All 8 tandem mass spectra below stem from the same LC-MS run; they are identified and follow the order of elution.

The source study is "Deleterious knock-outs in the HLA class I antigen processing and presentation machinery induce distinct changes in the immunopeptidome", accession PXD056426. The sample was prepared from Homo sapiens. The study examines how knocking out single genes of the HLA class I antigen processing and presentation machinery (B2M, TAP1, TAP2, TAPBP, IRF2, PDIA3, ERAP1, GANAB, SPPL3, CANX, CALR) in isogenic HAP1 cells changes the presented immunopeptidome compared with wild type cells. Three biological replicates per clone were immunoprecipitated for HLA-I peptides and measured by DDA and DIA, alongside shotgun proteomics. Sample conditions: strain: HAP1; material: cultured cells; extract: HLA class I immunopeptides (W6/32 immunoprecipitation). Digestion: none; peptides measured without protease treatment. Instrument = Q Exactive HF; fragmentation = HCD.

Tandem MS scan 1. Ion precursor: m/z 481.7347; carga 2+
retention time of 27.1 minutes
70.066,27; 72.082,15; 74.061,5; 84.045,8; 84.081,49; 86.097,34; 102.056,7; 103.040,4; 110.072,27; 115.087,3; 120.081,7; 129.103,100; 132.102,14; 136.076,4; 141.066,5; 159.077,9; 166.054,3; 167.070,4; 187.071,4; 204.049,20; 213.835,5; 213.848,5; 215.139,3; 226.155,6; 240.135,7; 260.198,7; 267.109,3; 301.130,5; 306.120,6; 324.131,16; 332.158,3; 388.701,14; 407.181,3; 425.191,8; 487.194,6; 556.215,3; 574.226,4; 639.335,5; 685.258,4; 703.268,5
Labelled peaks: 84.045 -> imm. E-H2O; 84.081 -> imm. K-NH3; 86.097 -> imm. L/I; 102.056 -> imm. E; 110.072 -> imm. H; 132.102 -> y1; 136.076 -> imm. Y; 159.077 -> a2; 187.071 -> b2; 260.198 -> y2; 306.120 -> b3-H2O; 324.131 -> b3; 388.701 -> y6^2; 407.181 -> b7-H2O^2; 487.194 -> b4; 556.215 -> b5-H2O; 574.226 -> b5; 639.335 -> y5; 685.258 -> b6-H2O; 703.268 -> b6
ID: GEHYSEKL
Confidence: 99%
Modified residues: none; Order not fixed by the main ion series: G1-E2

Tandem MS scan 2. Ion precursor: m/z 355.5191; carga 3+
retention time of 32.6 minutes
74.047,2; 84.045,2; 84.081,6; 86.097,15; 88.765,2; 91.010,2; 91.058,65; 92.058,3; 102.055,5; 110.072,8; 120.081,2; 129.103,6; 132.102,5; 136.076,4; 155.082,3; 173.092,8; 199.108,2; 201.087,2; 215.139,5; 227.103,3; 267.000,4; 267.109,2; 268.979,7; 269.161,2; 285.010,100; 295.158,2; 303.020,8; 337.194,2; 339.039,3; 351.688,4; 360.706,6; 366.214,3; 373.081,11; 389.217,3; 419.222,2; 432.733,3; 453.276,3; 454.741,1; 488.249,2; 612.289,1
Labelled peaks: 84.045 -> imm. E-H2O; 84.081 -> imm. K-NH3; 86.097 -> imm. L/I; 102.055 -> imm. E; 110.072 -> imm. H; 132.102 -> y1; 173.092 -> a2; 201.087 -> b2; 269.161 -> y2; 360.706 -> y6^2; 366.214 -> y3; 389.217 -> y7^2; 432.733 -> y8^2; 488.249 -> y9-H2O^2
ID: AESGPEKPHL
Confidence: 99%
Modified residues: none; Order not fixed by the main ion series: A1-E2, P5-K7

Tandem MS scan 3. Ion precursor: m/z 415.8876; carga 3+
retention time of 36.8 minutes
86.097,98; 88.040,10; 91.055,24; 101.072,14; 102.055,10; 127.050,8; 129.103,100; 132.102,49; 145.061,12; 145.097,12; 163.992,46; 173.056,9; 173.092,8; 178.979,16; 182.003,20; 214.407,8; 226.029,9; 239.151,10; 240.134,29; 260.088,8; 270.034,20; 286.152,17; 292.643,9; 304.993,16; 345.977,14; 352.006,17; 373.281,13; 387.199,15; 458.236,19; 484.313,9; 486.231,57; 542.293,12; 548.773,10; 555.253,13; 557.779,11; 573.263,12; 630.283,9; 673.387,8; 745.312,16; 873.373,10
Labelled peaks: 86.097 -> imm. L/I; 88.040 -> imm. D; 101.072 -> imm. Q; 102.055 -> imm. E; 127.050 -> SG-H2O internal; 132.102 -> y1; 145.061 -> SG internal; 173.056 -> GD internal; 260.088 -> SGD internal; 286.152 -> b2; 373.281 -> y3; 387.199 -> a3; 458.236 -> a4; 484.313 -> y4-NH3; 486.231 -> b4; 548.773 -> b10-H2O^2; 555.253 -> b5-H2O; 557.779 -> b10^2; 573.263 -> b5; 630.283 -> b6; 673.387 -> y6; 745.312 -> b7; 873.373 -> b8
ID: REEASGDQKLL
Confidence: 99%
Modified residues: none; Order not fixed by the main ion series: R1-E2, E3-A4, K9-L10

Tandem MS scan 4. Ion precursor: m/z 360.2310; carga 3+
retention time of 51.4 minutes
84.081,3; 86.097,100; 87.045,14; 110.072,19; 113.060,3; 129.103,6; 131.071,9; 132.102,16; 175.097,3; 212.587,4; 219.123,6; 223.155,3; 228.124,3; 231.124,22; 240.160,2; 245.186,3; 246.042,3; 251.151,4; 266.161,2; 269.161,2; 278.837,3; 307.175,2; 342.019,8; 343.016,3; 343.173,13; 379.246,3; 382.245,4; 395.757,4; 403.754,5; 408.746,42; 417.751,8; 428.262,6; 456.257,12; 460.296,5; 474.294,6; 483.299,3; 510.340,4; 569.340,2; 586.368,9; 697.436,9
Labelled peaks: 84.081 -> imm. K-NH3; 86.097 -> imm. L/I; 110.072 -> imm. H; 132.102 -> y1; 223.155 -> HI-CO internal; 245.186 -> y2; 251.151 -> HI internal; 266.161 -> KH internal; 343.173 -> b3; 379.246 -> IKH internal; 382.245 -> y3; 408.746 -> b7-H2O^2; 417.751 -> b7^2; 428.262 -> a4; 456.257 -> b4; 474.294 -> b8^2; 510.340 -> y4; 569.340 -> b5; 697.436 -> b6
ID: REGLIKHIL
Confidence: 99%
Modified residues: none; Order not fixed by the main ion series: R1-G3

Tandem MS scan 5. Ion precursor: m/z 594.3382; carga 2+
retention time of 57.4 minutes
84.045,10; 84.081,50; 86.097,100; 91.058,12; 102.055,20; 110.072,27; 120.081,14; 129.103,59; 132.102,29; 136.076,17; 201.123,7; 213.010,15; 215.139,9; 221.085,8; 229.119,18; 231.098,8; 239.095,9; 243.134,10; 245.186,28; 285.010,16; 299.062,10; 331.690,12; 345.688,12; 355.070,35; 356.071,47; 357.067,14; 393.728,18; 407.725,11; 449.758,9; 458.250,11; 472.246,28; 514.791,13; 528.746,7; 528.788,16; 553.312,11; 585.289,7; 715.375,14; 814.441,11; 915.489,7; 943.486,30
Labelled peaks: 84.045 -> imm. E-H2O; 84.081 -> imm. K-NH3; 86.097 -> imm. L/I; 102.055 -> imm. E; 132.102 -> y1; 245.186 -> y2; 407.725 -> b7^2; 472.246 -> b8^2; 528.788 -> b9^2; 715.375 -> b6; 814.441 -> b7; 915.489 -> a8; 943.486 -> b8
ID: REKATEVELL
Confidence: 90%
Modified residues: none; Order not fixed by the main ion series: R1-E6

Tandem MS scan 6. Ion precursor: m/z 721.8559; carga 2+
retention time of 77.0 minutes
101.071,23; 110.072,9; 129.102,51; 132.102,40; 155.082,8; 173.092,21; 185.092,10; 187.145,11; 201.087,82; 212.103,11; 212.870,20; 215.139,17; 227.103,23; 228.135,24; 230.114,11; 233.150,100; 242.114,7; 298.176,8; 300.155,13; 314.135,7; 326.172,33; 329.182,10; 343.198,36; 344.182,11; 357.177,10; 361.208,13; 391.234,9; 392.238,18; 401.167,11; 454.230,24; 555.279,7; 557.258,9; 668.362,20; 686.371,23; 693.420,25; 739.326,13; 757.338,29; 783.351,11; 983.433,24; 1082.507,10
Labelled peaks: 101.071 -> imm. Q; 132.102 -> y1; 155.082 -> GP internal; 173.092 -> a2; 185.092 -> PS internal; 201.087 -> b2; 212.103 -> QT-H2O internal; 215.139 -> y2-H2O; 227.103 -> EP internal; 228.135 -> VQ internal; 230.114 -> QT internal; 233.150 -> y2; 242.114 -> GPS internal; 300.155 -> b3; 314.135 -> SEP internal; 326.172 -> PEV internal; 329.182 -> a4; 343.198 -> y3-H2O; 344.182 -> y3-NH3; 357.177 -> b4; 361.208 -> y3; 401.167 -> PSSE internal; 454.230 -> b5; 555.279 -> PEVQT internal; 668.362 -> y6-H2O; 686.371 -> y6; 739.326 -> b8-H2O; 757.338 -> b8; 983.433 -> b10; 1082.507 -> b11
ID: AEVGPSSEPEVQTL
Confidence: 99%
Modified residues: none; Order not fixed by the main ion series: A1-E2, S6-E8, P9-E10

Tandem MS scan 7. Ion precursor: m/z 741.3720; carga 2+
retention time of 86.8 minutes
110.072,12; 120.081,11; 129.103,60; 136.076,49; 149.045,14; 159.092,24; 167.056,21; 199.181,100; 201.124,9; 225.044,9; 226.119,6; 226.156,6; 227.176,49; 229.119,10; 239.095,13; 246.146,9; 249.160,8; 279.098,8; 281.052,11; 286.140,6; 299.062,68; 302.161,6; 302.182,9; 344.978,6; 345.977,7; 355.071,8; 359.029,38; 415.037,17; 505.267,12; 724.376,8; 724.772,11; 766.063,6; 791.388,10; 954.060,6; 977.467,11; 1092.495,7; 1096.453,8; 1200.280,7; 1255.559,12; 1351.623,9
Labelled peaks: 136.076 -> imm. Y; 159.092 -> imm. W; 199.181 -> a2; 227.176 -> b2; 229.119 -> y2-NH3; 246.146 -> y2; 279.098 -> YD internal; 505.267 -> b4; 791.388 -> y7; 977.467 -> y8; 1092.495 -> y9; 1255.559 -> y10; 1351.623 -> y11-NH3
ID: LLYDWSDKNTNI
Confidence: 90%
Modified residues: none; Order not fixed by the main ion series: S6-T10, N11-I12

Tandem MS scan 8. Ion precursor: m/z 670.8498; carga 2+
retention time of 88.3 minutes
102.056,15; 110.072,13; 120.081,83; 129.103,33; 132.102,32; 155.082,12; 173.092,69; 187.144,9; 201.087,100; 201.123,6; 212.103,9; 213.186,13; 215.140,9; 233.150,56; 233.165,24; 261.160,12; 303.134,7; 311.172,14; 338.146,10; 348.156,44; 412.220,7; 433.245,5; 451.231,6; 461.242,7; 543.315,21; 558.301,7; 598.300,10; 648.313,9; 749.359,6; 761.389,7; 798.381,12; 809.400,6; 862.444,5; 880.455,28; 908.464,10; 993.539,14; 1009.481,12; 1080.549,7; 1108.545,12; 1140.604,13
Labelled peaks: 102.056 -> imm. E; 110.072 -> imm. H; 120.081 -> imm. F; 132.102 -> y1; 173.092 -> a2; 201.087 -> b2; 201.123 -> VT internal; 212.103 -> PN internal; 215.140 -> y2-H2O; 233.150 -> y2; 233.165 -> FL-CO internal; 261.160 -> FL internal; 311.172 -> PNV internal; 338.146 -> AEH internal; 348.156 -> b3; 412.220 -> PNVT internal; 433.245 -> a4; 451.231 -> LAEH internal; 461.242 -> b4; 543.315 -> y5; 798.381 -> b7; 862.444 -> y8-H2O; 880.455 -> y8; 993.539 -> y9; 1009.481 -> b9; 1080.549 -> a10; 1108.545 -> b10; 1140.604 -> y10
ID: AEFLAEHPNVTL
Confidence: 99%
Modified residues: none; Order not fixed by the main ion series: A1-E2, A5-H7, P8-N9